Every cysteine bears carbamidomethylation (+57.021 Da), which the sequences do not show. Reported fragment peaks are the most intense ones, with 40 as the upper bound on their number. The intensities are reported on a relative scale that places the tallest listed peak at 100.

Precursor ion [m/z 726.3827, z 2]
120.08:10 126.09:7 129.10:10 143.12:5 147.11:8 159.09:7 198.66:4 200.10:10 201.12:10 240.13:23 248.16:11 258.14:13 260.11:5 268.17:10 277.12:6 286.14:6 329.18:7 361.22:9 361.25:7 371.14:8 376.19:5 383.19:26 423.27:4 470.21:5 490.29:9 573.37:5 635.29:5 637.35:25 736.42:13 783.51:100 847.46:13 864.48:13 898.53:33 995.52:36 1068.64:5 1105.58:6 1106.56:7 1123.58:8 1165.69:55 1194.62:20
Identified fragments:
147.11: y1
248.16: y2
361.25: y3
490.29: y4
637.35: y5
736.42: y6
864.48: y7
995.52: y8
1123.58: y9
1194.62: y10
258.14: b3
329.18: b4
129.10: y1-H2O
847.46: y7-NH3
1105.58: y9-H2O
1106.56: y9-NH3
240.13: b3-H2O
200.10: AQ internal
201.12: SI internal
260.11: QM internal
277.12: FE internal
376.19: VFE internal
120.08: Imm-F
Top hit: GSIAQMQVFEITK
Confidence: 99%
Close rivals: n/a
Theoretical neutral mass: 1450.7490 Da
Precursor mass error: +1.3 ppm
Intensity explained: 49%
Bond coverage: 10 of 12
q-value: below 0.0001
Protein: V-type ATP synthase alpha chain (atpA, A0A0B7GVM1)
Protein positions: 48-60
Neutral mass: 1450.751 Da
Order not fixed by the main ion series: G1-I3

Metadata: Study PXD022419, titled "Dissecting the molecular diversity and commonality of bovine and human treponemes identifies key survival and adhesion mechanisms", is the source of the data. Conditions of this sample: organism: Treponema phagedenis; material: cell pellet. Digestion: trypsin. The measurements were made on Q Exactive.